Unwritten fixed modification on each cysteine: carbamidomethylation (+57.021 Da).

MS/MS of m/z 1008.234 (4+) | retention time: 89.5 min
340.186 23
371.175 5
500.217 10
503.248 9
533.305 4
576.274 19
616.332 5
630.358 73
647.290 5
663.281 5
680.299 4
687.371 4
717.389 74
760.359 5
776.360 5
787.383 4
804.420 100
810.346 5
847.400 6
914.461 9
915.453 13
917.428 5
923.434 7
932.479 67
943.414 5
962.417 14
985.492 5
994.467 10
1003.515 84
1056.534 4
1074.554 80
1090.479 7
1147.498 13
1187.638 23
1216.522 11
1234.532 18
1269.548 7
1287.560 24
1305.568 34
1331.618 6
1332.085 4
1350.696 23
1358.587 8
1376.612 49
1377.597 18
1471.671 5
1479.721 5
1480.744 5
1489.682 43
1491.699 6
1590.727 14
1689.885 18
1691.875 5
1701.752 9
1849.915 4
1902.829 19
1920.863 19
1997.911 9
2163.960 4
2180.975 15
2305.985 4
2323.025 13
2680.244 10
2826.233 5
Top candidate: SASSSRPSSDQGSAALTENSIFCPLEYLAAQSSPSSLAR (99%)
Modified residues: only the fixed ones
Monoisotopic mass: 4028.9022 Da
Protein's organism: Sordaria macrospora
Precursor neutral mass: 4028.907 Da
Residues whose order the peaks leave open: S1-R6, P7-S8, E18-S20, I21-F22, P24-E26, S35-R39
Matched peaks:
- y5, 533.305
- y6 +P, 630.358
- y7 +S, 717.389
- y8 +S, 804.420
- y9 +Q, 932.479
- y10 +A, 1003.515
- y11 +A, 1074.554
- y12 +L, 1187.638
- y13 +Y, 1350.696
- y16 +PLE, 1689.885
- y17 +C, 1849.915
- b6, 576.274
- b8 +PS, 760.359
- b9 +S, 847.400
- b10 +D, 962.417
- b11 +Q, 1090.479
- b12 +G, 1147.498
- b13 +S, 1234.532
- b14 +A, 1305.568
- b15 +A, 1376.612
- b16 +L, 1489.682
- b17 +T, 1590.727
- b20 +ENS, 1920.863
- b26, 2680.244
- y9-18, 914.461
- y9-17, 915.453
- y11-18, 1056.534
- b13-18, 1216.522
- b14-18, 1287.560
- b15-18, 1358.587
- b15-17^2+, 680.299
- b16-18, 1471.671
- b18-18, 1701.752
- b20-18, 1902.829
- b22-17, 2163.960
- b23-18, 2323.025
- b26-18^2+, 1331.618
- b26-17^2+, 1332.085
- b27-17, 2826.233
- int PLE, 340.186
- int CPL, 371.175
- int CPLE, 500.217
- int PLEY, 503.248
- int PLEYL, 616.332
- int PLEYLA, 687.371

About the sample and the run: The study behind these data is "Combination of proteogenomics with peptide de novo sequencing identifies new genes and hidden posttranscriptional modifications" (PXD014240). The sample material stems from Sordaria macrospora. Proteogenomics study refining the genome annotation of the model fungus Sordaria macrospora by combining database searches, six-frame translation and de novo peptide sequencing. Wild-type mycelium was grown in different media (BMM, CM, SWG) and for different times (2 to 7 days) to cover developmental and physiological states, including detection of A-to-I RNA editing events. Sample conditions: strain: R19027 (wild type); genotype: wild type; genome: PRJNA391581; material: mycelium; time: 7 days; medium: BMM liquid medium; method: trypsin digestion, pH 8. The proteins underwent trypsin digestion.